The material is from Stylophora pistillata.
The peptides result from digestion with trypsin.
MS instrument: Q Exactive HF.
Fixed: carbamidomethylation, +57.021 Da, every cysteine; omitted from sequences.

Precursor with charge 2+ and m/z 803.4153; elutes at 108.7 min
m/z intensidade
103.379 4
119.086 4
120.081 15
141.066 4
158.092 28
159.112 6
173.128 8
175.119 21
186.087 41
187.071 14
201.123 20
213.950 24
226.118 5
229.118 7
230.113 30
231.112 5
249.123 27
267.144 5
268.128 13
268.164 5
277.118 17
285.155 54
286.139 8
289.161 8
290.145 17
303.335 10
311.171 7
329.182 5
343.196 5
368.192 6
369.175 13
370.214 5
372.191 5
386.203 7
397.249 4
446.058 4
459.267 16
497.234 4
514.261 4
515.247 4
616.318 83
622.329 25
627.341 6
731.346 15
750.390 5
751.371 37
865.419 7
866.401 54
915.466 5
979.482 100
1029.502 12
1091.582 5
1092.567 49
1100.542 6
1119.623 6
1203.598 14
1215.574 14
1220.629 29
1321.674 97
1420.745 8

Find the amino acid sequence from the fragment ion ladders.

For precursor m/z 803.4153 and charge 2+: neutral mass 1604.816 Da.

y ions read from the C-terminal end; the starting point is water plus a proton (19.018):
y1 175.119: +156.101 = R
y2 290.145: +115.026 = D
y(n) 751.371: +461.226 = a gap (residues unknown)
y(n) 866.401: +115.030 = D
y(n) 979.482: +113.081 = L/I
y(n) 1092.567: +113.085 = L/I
y(n) 1220.629: +128.062 = Q
y(n) 1321.674: +101.045 = T
y(n) 1420.745: +99.071 = V
Last y ion to MH+: 185.08 = possibly A + N, or G + Q (order not shown)

b series (read from the N-terminus; start 1.007, a proton):
b2 186.087: +185.080 = possibly A + N, or G + Q (order not shown)
b3 285.155: +99.068 = V
b4 386.203: +101.048 = T
b5 514.261: +128.058 = Q
b6 627.341: +113.080 = L/I
b(n) 1203.598: +576.257 = a gap (residues unknown)
Step from the last b ion to MH+ less water: 384.21 = a gap (residues unknown)

From b 1203.598, y 751.371 and the neutral mass: 348.14 = a gap (residues unknown)
From b 1203.598, y 290.145 and the neutral mass: 113.09 = L/I

Combined: <185.080>VTQLLD<348.14>LDR. These steps give only the mass of each gap. I and L are not distinguished.

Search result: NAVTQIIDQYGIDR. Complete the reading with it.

NA weighs 185.080, for the gap of 185.080.
QYG weighs 348.143, for the gap of 348.14.
Total: 1604.816 Da calculated, 1604.816 Da from the precursor.

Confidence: almost certain, 99%
Ion assignments: 158.09 is a2, 173.13 is int VT-CO, 175.12 is y1, 186.09 is b2, 201.12 is int VT, 229.12 is int ID, 230.11 is int TQ, 267.14 is b3-H2O, 268.13 is b3-NH3, 285.16 is b3, 286.14 is int GID, 290.15 is y2, 311.17 is int VTQ-H2O, 329.18 is int VTQ, 343.20 is int TQI, 368.19 is b4-H2O, 369.18 is b4-NH3, 386.20 is b4, 497.23 is b5-NH3, 514.26 is b5, 627.34 is b6, 751.37 is y6, 866.40 is y7, 979.48 is y8, 1092.57 is y9, 1203.60 is b11, 1220.63 is y10, 1321.67 is y11, 1420.75 is y12